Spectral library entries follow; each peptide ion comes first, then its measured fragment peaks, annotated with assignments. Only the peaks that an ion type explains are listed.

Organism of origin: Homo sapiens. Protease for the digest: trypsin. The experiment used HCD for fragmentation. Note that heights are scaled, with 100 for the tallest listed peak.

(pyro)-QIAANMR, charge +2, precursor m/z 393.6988
115.087   15 int(AA-CO), 143.081   13 int(AA), 158.092   4 y1-NH3, 175.118   21 y1, 186.087   3 int(AN),
197.128   72 a2, 218.095   2 int(NM-CO), 225.123   9 b2, 237.610   1 y4-NH3 2+, 246.090   2 int(NM),
246.124   2 y4 2+, 257.124   6 int(AAN), 268.165   8 a3, 273.128   2 y5-NH3 2+, 281.642   4 y5 2+,
289.132   7 y2-NH3, 296.160   30 b3, 306.158   26 y2, 339.201   2 a4, 367.195   2 b4,
403.174   16 y3-NH3, 420.201   100 y3, 474.212   12 y4-NH3, 491.238   90 y4, 545.249   8 y5-NH3,
562.275   92 y5
Match probability: 0.99

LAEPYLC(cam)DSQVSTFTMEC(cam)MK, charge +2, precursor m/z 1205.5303
120.082   9 immonium F, 129.102   25 y1-H2O, 133.043   7 immonium C(cam), 136.076   48 immonium Y, 147.113   28 y1,
157.134   13 a2, 185.129   45 b2, 227.102   13 int(EP), 260.141   7 y2-H2O, 261.124   75 y2-NH3,
274.122   9 int(LC(cam)), 278.153   8 y2, 374.208   49 int(PYL), 438.186   37 y3, 534.240   26 int(PYLC(cam)),
567.234   11 y4, 574.287   27 b5, 649.266   42 int(PYLC(cam)D), 687.372   14 b6, 698.264   34 y5,
799.316   63 y6, 946.387   29 y7, 1047.429   28 y8, 1048.933   14 y17 2+, 1049.441   60 b9,
1134.473   100 y9, 1233.538   37 y10, 1448.629   27 y12, 1563.635   15 y13, 1723.659   13 y14,
1724.675   25 y14 iso1
Match probability: 0.99

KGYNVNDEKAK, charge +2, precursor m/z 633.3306
101.108   4 a1, 129.103   100 y1-H2O, 130.087   16 y1-NH3, 136.076   9 immonium Y, 147.113   19 y1,
169.098   3 b2-NH3, 186.124   5 b2, 200.140   10 y2-H2O, 214.118   3 int(NV), 218.151   29 y2,
331.177   4 b3-H2O, 346.245   10 y3, 349.189   4 b3, 446.207   3 b4-NH3, 457.278   4 y4-H2O,
475.289   18 y4, 545.271   5 b5-NH3, 551.273   5 b10-H2O 2+, 551.768   8 b10-NH3 2+, 560.278   10 b10 2+,
562.304   5 b5, 569.289   3 y10 2+, 573.292   3 y5-NH3, 624.322   9 precursor-H2O 2+, 624.813   23 precursor-NH3 2+,
704.360   14 y6, 774.343   4 b7-NH3, 791.368   21 b7, 803.425   12 y7, 917.467   13 y8,
920.411   18 b8, 1048.500   15 b9, 1080.527   10 y9, 1101.520   5 b10-H2O, 1119.539   9 b10,
1120.525   5 y10-NH3, 1137.556   27 y10
Match probability: 0.99

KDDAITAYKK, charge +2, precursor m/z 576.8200
101.108   4 a1, 129.103   100 y1-H2O, 130.087   18 y1-NH3, 136.076   11 immonium Y, 147.114   22 y1,
226.119   7 b2-H2O, 227.103   3 b2-NH3, 244.130   7 b2, 257.198   3 y2-H2O, 275.208   9 y2,
302.099   4 int(DDA), 341.146   4 b3-H2O, 342.130   4 b3-NH3, 359.157   4 b3, 413.169   3 b4-NH3,
438.274   5 y3, 509.307   5 y4, 543.278   4 b5, 567.808   22 precursor-H2O 2+, 610.358   8 y5,
644.323   4 b6, 715.368   5 b7, 794.479   7 y7, 878.421   5 b8, 909.509   9 y8,
1006.516   4 b9, 1024.536   17 y9
Match probability: 0.99